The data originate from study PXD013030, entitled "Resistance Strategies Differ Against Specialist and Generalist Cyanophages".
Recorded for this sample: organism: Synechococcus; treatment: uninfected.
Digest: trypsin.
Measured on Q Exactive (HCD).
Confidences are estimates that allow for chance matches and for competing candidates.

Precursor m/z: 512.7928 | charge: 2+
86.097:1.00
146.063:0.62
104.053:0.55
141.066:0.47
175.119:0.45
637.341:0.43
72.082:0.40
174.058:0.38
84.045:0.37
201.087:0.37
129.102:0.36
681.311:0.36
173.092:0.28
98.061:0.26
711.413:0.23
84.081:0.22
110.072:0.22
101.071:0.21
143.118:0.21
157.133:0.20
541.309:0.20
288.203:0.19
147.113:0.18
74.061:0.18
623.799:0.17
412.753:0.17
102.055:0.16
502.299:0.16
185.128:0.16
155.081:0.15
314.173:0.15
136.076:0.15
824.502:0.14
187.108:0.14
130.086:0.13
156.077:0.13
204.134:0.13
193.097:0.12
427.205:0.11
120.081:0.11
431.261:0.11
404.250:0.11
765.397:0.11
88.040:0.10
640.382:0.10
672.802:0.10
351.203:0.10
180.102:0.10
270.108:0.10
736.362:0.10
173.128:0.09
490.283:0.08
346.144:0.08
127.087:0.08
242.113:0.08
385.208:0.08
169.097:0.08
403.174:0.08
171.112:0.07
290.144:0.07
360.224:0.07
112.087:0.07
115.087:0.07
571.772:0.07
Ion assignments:
  147.113 y1
  541.309 y4
  640.382 y5
  711.413 y6
  824.502 y7
  412.753 y7++
  201.087 b2
  314.173 b3
  385.208 b4
  765.397 b7
  129.102 y1-H2O
  130.086 y1-NH3
  173.092 a2
  72.082 imm V
  84.045 imm E-H2O
  84.081 imm K-NH3
  86.097 imm L/I
  102.055 imm E
  110.072 imm H
Proposed sequence: AEIAVH(cam)SLK
Confidence: 0.45
Also possible: other (confidence 0.55)
Precursor neutral mass: 1023.571 Da